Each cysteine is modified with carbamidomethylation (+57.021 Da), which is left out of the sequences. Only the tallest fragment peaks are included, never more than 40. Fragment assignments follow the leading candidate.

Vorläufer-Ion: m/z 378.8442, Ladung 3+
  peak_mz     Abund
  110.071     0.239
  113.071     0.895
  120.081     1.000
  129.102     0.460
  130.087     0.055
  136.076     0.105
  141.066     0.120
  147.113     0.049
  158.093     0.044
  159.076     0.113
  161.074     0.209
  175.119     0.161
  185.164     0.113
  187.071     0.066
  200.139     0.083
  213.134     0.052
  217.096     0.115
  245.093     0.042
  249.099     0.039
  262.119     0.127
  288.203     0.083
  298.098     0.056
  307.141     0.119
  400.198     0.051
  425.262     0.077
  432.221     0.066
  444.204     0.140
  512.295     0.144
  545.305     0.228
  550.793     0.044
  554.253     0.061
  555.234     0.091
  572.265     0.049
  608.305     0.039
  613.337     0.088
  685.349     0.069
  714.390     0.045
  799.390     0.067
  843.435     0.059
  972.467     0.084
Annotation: 147.113 -> y1 +K, 307.141 -> y2 +C, 444.204 -> y3 +H, 572.265 -> y4 +Q, 685.349 -> y5 +I, 799.390 -> y6 +N, 400.198 -> y6++, 129.102 -> y1-H2O, 130.087 -> y1-NH3, 554.253 -> y4-H2O, 555.234 -> y4-NH3, 161.074 -> a2, 110.071 -> immonium H, 120.081 -> immonium F
First choice: GMFNIQHCK (confidence 98%)
Mods: only the fixed ones; Elemental formula: C48H75N15O13S2; Monoisotopic mass: 1133.5110 Da; Mass error: -0.2 ppm; Precursor neutral mass: 1133.511 Da; Residues the ladder does not order: G1-F3

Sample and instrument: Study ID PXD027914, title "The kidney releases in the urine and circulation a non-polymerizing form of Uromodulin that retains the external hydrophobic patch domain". The sample under study is from Homo sapiens. Proteins were digested with trypsin. Fragmentation was done with HCD.